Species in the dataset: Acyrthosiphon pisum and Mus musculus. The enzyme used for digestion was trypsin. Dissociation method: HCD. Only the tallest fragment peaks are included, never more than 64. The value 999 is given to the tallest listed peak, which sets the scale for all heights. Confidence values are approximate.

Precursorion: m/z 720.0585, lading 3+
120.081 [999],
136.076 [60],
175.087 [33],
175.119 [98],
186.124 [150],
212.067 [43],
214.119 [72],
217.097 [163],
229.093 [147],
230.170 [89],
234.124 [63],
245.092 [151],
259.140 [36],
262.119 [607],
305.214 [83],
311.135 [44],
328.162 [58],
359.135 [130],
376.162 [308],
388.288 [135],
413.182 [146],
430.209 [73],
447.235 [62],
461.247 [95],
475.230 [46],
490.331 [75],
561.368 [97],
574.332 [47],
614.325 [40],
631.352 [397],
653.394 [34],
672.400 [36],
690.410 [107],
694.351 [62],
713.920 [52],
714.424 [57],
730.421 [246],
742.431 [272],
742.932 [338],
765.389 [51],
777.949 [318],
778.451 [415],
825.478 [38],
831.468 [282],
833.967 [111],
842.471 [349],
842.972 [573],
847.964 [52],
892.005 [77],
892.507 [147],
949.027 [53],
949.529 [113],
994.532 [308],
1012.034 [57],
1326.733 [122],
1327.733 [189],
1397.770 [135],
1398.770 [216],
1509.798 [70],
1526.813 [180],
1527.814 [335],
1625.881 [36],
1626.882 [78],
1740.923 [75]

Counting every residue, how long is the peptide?
Length: 17 residues.

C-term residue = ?
Arginine [R].

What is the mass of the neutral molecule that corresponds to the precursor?
In daltons, 2157.154, from (m/z − 1.00728) × 3.

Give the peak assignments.
175.119 y1 | 461.247 y4 | 574.332 y5 | 631.352 y6 | 730.421 y7 | 831.468 y8 | 994.532 y9 | 713.920 y10++ | 742.431 y11++ | 777.949 y12++ | 842.471 y13++ | 892.005 y14++ | 949.027 y15++ | 262.119 b2 | 376.162 b3 | 475.230 b4 | 1527.814 b11 | 259.140 y2-NH3 | 614.325 y6-NH3 | 245.092 b2-NH3 | 359.135 b3-NH3 | 1509.798 b11-H2O | 234.124 a2 | 447.235 a4 | 186.124 internal NV-CO | 214.119 internal NV | 229.093 internal NN | 328.162 internal NNV | 490.331 internal GK[TMTpro] | 561.368 internal AGK[TMTpro] | 653.394 internal GK[TMTpro]Y | 690.410 internal EAGK[TMTpro] | 120.081 immonium F | 136.076 immonium Y | 305.214 whole tag | 714.424 y10++ M+1 | 742.932 y11++ M+1 | 778.451 y12++ M+1 | 842.972 y13++ M+1 | 892.507 y14++ M+1 | 949.529 y15++ M+1

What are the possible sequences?
FNNVEAGK[TMTpro]YTVGLGQTR
Estimated confidence: very high

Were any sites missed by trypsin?
1, on the C-terminal side of K8.

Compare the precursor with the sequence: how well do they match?
Expected m/z 720.0574; deviation +1.6 ppm.